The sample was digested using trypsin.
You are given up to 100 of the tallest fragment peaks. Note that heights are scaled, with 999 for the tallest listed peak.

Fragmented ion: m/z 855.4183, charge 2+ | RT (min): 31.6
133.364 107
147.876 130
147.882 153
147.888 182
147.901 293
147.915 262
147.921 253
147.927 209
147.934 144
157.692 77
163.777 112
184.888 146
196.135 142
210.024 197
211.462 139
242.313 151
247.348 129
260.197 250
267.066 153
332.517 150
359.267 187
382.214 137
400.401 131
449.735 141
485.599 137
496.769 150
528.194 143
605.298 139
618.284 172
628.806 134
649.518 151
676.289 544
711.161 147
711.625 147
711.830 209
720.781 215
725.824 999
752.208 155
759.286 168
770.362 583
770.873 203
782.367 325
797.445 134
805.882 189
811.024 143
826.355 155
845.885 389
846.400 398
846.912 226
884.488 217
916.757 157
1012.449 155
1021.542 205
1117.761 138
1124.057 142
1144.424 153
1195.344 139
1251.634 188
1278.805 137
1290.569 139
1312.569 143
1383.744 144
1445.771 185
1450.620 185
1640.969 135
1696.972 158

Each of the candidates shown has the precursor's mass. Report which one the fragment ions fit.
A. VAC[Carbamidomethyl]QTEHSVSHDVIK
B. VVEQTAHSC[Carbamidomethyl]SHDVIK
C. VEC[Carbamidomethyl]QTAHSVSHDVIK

The peptide is VAC[Carbamidomethyl]QTEHSVSHDVIK (A).

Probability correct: 0.99
Peak annotations:
| m/z | ion |
|---|---|
| 260.197 | y2 |
| 359.267 | y3 |
| 676.289 | b12++ |
| 725.824 | b13++ |
| 770.362 | y13++ |
| 782.367 | b14++ |
| 797.445 | y7 |
| 805.882 | y14++ |
| 826.355 | b7 |
| 846.400 | precursor-H2O++ |
| 846.912 | precursor-NH3++ |
| 884.488 | y8 |
| 1012.449 | b9 |
| 1021.542 | y9 |
| 1251.634 | y11 |
| 1450.620 | b13 |